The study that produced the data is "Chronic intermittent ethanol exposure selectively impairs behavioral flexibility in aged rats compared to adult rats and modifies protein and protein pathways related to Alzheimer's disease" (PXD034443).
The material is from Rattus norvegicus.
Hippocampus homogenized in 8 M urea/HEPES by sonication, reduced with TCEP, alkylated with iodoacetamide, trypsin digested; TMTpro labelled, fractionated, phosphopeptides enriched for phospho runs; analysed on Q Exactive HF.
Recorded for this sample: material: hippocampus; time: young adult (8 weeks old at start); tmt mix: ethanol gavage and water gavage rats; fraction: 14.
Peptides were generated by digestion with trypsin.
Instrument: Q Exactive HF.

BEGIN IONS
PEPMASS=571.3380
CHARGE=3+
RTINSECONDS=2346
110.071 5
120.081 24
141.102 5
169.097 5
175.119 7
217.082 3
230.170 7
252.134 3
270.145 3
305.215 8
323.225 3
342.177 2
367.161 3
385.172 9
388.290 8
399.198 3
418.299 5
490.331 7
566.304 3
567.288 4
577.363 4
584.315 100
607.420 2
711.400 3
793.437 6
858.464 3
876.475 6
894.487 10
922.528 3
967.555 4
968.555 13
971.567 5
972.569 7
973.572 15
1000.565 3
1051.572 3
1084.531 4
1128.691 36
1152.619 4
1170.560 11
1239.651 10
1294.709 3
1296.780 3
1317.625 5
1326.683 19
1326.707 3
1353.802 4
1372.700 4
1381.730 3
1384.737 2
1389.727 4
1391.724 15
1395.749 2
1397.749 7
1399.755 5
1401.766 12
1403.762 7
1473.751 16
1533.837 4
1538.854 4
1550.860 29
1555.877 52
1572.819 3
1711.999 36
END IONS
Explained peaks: 175.119 y1 +R, 584.315 y6, 1294.709 y9 +YK[TMTpro]D, 418.299 b1 +[TMTpro]-L, 1128.691 b4 +YK[TMTpro]D, 1296.780 b6 +PA, 1353.802 b7 +G, 342.177 y3-17, 399.198 y4-17, 566.304 y6-18, 567.288 y6-17, 1711.999 precursor, 711.400 internal YK[TMTpro]D, 305.215 intact tag
Putative peptide: [TMTpro]-LYK[TMTpro]DPAGPSR (prob. 99%)
Modifications: a TMTpro tag on the N-terminus and a TMTpro tag on K3; Molecular formula: C65[13C]14H128N16[15N]4O21; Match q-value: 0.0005; Residues the ladder does not order: Y2-D4, P5-A6, P8-S9